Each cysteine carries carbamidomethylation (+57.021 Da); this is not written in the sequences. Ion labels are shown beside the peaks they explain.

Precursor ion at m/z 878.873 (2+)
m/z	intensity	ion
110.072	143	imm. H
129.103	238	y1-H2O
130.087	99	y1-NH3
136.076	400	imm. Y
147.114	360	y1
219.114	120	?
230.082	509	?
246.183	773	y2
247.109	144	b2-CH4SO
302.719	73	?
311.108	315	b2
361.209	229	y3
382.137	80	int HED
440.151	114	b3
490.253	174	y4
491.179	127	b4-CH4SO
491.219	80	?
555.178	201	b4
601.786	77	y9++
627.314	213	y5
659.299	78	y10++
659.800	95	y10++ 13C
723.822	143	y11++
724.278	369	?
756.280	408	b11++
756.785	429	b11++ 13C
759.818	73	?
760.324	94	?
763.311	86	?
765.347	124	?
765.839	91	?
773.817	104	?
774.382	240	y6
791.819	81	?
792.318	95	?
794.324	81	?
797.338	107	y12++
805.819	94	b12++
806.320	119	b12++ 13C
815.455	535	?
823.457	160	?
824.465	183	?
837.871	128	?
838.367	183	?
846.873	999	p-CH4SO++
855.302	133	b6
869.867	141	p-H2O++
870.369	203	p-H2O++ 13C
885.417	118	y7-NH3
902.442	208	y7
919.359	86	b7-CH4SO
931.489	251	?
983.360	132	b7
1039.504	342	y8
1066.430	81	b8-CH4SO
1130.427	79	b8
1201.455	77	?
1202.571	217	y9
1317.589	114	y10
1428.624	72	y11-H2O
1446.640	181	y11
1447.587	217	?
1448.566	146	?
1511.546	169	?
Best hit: YM(ox)EDYHQFHEDVK (99%)
Modifications: oxidation on M2 | Elemental formula: C78H105N19O26S | Theoretical neutral mass: 1755.7199 Da | Intensity explained: 68% | Cleavages seen: 12 of 12 | Protein's organism: Homo sapiens | Neutral mass: 1755.731 Da

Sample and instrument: Biological source: Homo sapiens. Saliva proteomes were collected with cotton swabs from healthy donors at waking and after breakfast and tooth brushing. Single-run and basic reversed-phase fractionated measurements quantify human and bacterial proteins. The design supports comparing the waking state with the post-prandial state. Protease for the digest: trypsin. Fragmentation type: HCD.